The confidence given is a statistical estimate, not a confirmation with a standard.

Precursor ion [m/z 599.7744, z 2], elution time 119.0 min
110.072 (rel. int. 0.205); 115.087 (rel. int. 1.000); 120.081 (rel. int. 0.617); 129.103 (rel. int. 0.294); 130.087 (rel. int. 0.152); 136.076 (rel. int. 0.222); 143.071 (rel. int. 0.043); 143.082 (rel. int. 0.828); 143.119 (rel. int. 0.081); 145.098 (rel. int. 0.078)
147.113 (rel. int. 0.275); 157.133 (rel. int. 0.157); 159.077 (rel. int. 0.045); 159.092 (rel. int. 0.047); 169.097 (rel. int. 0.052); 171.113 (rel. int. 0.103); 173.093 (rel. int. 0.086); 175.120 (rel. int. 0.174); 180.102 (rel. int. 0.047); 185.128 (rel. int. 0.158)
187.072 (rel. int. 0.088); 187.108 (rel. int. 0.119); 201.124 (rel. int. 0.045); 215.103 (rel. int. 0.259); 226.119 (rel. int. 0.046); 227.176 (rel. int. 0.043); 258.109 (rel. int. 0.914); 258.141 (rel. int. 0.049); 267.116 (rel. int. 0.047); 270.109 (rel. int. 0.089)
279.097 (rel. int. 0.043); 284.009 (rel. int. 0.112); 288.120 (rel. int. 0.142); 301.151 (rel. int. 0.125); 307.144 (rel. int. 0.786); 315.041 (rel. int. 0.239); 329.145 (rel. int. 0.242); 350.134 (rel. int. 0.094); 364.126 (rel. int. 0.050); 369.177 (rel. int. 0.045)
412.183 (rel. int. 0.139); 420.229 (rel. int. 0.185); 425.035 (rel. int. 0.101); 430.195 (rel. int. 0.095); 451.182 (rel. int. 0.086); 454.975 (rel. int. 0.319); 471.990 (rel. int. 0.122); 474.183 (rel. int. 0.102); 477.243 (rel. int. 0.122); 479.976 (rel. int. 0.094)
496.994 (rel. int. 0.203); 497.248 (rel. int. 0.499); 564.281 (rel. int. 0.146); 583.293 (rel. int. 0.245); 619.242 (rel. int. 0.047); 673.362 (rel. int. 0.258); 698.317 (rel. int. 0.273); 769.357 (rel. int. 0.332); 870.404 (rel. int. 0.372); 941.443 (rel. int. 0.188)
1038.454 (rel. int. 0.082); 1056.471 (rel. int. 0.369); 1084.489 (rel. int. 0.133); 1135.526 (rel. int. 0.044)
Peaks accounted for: 115.087 = a1; 129.103 = y1-H2O; 130.087 = y1-NH3; 136.076 = imm Y; 143.082 = b1; 145.098 = int. AT-CO; 147.113 = y1; 159.077 = int. DA-CO; 173.093 = int. AT; 187.072 = int. DA; 258.109 = b2; 270.109 = int. DAT-H2O; 279.097 = int. DY; 288.120 = int. DAT; 301.151 = a3; 307.144 = y2; 329.145 = b3; 350.134 = int. ADY; 412.183 = b4-H2O; 420.229 = y3; 430.195 = b4; 451.182 = int. TADY; 583.293 = y4; 698.317 = y5; 769.357 = y6; 870.404 = y7; 941.443 = y8; 1038.454 = y9-H2O; 1056.471 = y9
Candidates:
1) [+43.0058]-VDATADYIC[+57.0215]K (prob. 99%)
Mods: carbamylation on the N-terminus and carbamidomethylation on C9
Molecular formula: C50H79N13O19S
Backbone bonds with an ion: 9 of 9
Protein match: ATP-citrate synthase (ACLY, P53396)
Position in protein: 221-230
Neutral mass: 1197.534 Da

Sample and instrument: The sample analysed here came from Homo sapiens. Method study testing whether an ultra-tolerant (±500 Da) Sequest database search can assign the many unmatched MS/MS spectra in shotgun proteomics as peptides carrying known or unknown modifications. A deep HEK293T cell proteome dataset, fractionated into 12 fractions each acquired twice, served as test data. Experimental condition: strain: HEK293T; material: cells; method: Q Exactive, data-dependent MS/MS. Digestion enzyme: trypsin. How were the ions fragmented? By HCD.